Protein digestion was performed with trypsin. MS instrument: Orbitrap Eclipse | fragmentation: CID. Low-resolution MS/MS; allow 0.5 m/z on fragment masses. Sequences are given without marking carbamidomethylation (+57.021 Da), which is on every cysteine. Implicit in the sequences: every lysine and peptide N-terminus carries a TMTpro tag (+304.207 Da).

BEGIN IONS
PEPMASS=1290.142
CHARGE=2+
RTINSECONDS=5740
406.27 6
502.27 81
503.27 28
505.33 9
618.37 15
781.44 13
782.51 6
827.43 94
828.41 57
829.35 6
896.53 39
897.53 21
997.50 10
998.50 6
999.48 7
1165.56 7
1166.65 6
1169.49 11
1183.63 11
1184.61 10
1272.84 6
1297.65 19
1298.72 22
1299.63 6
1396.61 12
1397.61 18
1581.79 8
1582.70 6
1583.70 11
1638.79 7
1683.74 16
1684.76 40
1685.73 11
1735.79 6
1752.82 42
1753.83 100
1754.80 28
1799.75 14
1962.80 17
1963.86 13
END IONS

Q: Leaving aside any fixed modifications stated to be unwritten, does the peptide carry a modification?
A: Negative.

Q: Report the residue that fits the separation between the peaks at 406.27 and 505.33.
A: A gap of 99.06 fits valine (V), residue mass 99.07.

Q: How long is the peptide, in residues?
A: A total of 19 residues.

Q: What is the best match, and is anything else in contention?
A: TVLYDTWNPWGDPIDPTER (prob. 99%)

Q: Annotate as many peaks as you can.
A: [(406.27, "b(1)"), (502.27, "y(4)"), (503.27, "y(4) isotope"), (505.33, "b(2)"), (618.37, "b(3)"), (781.44, "b(4)"), (782.51, "b(4) isotope"), (827.43, "y(7)"), (828.41, "y(7) isotope"), (896.53, "b(5)"), (897.53, "b(5) isotope"), (997.50, "b(6)"), (998.50, "b(6) isotope"), (999.48, "y(9)"), (1165.56, "b(7)-H2O"), (1166.65, "b(7)-H2O isotope"), (1183.63, "b(7)"), (1297.65, "b(8)"), (1396.61, "y(12)"), (1683.74, "y(14)"), (1735.79, "b(12)-NH3"), (1752.82, "b(12)"), (1962.80, "b(14)"), (1963.86, "b(14) isotope")]

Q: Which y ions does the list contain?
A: y4, y7, y9, y12 and y14.

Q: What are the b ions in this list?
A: b1, b2, b3, b4, b5, b6, b7, b8, b12 and b14.

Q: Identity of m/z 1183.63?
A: For m/z 1183.63, the assignment is b(7): the first 7 residues (TVLYDTW), charge 1+.